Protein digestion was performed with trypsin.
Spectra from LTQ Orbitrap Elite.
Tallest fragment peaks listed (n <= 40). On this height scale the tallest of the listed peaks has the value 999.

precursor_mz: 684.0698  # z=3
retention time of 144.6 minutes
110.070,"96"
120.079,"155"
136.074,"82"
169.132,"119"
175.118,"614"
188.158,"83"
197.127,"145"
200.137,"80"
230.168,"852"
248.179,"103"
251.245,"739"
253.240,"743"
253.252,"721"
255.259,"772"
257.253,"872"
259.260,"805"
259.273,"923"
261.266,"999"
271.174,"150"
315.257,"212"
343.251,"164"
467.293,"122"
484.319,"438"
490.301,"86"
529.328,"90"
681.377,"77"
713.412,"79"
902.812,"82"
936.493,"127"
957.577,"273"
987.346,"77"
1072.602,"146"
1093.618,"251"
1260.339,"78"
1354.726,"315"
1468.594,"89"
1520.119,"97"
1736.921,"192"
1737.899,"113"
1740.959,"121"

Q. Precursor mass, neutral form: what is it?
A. 2049.188 Da, obtained as 3 × (m/z − 1.00728).

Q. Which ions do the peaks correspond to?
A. intact tag 230.168 | y1 175.118 | y4 484.319 | b7 1354.726 | y8 957.577 | b5 1093.618 | a1 315.257 | b1 343.251 | imm F 120.079 | y2-NH3 271.174 | y9 1072.602 | y4-NH3 467.293 | imm Y 136.074

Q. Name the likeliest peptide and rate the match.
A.
  [+229.1629]-LYK[+229.1629]DDFNIVPVIR (prob. 0.99)

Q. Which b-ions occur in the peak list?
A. b1, b5 and b7.

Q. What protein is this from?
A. Fucosyltransferase (MGAL_10B051808, A0A8B6DMW9), residues 225 to 237.